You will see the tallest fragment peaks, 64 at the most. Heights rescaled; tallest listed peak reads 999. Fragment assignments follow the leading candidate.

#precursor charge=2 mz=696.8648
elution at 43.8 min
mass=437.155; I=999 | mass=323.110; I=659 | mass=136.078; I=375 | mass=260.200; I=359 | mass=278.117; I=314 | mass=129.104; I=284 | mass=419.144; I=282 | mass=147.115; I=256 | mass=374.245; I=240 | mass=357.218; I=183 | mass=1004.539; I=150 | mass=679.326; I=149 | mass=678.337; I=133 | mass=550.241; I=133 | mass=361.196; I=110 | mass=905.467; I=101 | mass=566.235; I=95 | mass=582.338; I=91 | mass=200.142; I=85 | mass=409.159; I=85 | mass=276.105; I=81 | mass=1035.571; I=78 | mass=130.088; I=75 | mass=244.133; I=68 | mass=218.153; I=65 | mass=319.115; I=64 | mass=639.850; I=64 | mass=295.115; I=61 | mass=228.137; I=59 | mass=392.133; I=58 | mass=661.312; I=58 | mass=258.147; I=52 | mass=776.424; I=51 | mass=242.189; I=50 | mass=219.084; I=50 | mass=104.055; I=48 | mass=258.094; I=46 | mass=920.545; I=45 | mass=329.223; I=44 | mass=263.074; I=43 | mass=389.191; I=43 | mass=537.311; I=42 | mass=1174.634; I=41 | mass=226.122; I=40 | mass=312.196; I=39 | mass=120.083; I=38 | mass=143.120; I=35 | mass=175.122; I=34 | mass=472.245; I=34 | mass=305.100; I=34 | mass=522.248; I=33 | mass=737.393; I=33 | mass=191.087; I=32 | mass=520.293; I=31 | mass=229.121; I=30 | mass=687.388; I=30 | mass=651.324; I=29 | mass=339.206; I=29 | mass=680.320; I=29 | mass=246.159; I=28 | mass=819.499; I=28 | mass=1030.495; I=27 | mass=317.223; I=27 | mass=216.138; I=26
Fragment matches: {"y1 +K": 147.115, "y7": 776.424, "y8 +E": 905.467, "y9 +V": 1004.539, "y11 +GI": 1174.634, "b2 +MS": 219.084, "b3 +G": 276.105, "b4 +I": 389.191, "y1-H2O": 129.104, "y1-NH3": 130.088, "b3-H2O": 258.094, "a2": 191.087, "a4": 361.196, "immonium M": 104.055}
Possible peptides:
  MSGIVENATEITK	90%
Modified residues: none
Molecular formula: C58H101N15O22S
Calculated monoisotopic mass: 1391.6966 Da
Share of listed intensity explained: 19%
Bonds covered: 6 of 12
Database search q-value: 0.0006
Observed mass: 1391.715 Da
Specificity: one end was not made by the enzyme

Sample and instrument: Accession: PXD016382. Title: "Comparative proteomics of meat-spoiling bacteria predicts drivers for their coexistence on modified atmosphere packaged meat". Proteolysis was carried out with trypsin. Instrument used: Q Exactive HF-X. Fragmentation used: HCD.